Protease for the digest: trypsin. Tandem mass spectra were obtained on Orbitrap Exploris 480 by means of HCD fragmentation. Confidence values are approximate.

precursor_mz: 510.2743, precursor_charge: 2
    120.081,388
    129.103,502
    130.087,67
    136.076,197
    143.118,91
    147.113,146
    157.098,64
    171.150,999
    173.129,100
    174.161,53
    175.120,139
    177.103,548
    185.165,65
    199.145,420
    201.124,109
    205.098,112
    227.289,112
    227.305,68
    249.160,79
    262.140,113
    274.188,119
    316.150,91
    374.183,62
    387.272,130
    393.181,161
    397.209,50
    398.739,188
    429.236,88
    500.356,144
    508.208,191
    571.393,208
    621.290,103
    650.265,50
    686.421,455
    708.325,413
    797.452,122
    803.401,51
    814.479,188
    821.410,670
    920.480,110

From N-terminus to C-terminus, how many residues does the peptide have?
The peptide is 9 residues long.

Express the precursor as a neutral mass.
Neutral mass: 1018.534 Da; formula: (m/z − 1.00728) × 2.

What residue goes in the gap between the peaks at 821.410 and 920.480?
The gap is 99.070, which matches valine (V), residue mass 99.068.

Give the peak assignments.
[(147.113, "y(1) +K"), (262.140, "y(2) +D"), (393.181, "y(3) +M"), (508.208, "y(4) +D"), (621.290, "y(5) +I"), (708.325, "y(6) +S"), (821.410, "y(7) +L"), (920.480, "y(8) +V"), (199.145, "b(2) +VV"), (129.103, "y(1)-H2O"), (130.087, "y(1)-NH3"), (803.401, "y(7)-H2O"), (171.150, "a(2)"), (173.129, "int(LS-CO)"), (201.124, "int(LS)"), (316.150, "int(SID)"), (429.236, "int(LSID)")]

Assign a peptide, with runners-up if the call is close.
VVLSIDMDK
ID confidence: very high